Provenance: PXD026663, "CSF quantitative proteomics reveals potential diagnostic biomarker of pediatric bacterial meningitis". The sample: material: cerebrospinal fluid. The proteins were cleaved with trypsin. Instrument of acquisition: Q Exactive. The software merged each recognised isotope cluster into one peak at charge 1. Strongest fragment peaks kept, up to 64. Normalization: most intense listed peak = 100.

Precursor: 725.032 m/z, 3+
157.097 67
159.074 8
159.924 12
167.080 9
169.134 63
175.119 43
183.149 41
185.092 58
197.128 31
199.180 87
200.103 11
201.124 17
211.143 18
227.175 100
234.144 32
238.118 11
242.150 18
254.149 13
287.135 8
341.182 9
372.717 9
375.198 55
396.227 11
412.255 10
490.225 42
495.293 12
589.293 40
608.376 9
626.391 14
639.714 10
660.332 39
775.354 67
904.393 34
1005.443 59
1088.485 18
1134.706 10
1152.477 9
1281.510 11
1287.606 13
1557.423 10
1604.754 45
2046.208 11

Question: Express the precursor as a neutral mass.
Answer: In daltons, 2172.074, from (m/z − 1.00728) × 3.

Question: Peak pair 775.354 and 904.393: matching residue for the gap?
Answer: The match is glutamate (E): gap 129.039, residue mass 129.043.

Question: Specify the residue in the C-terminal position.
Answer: Arginine, written R.

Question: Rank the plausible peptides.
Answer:
#1 ILLQGTPVAQM(+15.99)TEDAVDAER - 0.99

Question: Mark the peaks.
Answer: y1 (175.119); y3 (375.198); y4 (490.225); y5 (589.293); y6 (660.332); y7 (775.354); y8 (904.393); y9 (1005.443); y10 (1152.477); b2 (227.175); b6 (626.391); y2-NH3 (287.135); y10-CH4SO (1088.485); b6-H2O (608.376); a2 (199.180); internal-PV-CO (169.134); internal-PV (197.128); internal-AQ (200.103); internal-LQ (242.150); internal-PVAQ (396.227); internal-LLQG (412.255)

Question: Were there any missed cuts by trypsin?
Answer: Count: 0.

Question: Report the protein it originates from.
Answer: Complement C3 (C3, P01024), residues 980 to 999.

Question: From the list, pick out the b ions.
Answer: b2 and b6.